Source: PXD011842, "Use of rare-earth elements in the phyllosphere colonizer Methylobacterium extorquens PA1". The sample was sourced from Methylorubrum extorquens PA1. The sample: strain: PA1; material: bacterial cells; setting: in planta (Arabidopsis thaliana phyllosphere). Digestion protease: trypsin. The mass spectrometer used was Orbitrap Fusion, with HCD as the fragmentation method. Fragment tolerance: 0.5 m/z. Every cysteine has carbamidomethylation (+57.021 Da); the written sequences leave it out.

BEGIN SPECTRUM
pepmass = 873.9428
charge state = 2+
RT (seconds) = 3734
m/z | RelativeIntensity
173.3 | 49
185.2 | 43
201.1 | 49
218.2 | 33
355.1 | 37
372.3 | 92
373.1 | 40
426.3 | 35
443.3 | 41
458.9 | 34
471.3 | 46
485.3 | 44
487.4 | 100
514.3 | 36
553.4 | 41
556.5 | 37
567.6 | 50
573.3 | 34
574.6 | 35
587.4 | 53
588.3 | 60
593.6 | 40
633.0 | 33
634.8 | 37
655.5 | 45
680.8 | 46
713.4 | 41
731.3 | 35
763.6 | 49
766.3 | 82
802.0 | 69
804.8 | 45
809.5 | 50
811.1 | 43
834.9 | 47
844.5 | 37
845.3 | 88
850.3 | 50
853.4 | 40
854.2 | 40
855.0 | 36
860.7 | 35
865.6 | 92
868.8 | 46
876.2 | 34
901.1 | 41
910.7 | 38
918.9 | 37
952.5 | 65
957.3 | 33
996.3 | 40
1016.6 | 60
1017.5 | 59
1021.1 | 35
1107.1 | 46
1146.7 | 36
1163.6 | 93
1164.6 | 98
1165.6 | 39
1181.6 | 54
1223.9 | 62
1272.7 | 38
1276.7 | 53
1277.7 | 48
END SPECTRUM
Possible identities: {"VTGNVLFGDGGQDALQR": "99%"}
Molecular formula: C74H119N23O26; Precursor error: +0.8 ppm; Intensity explained: 20%; Cleavages seen: 7 of 16; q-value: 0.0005; Neutral mass: 1745.871 Da
Interpreted peaks:
487.4,y4
844.5,y8
1016.6,y10
1163.6,y11
1276.7,y12
201.1,b2
372.3,b4
471.3,b5
731.3,b7
1277.7,y12 iso1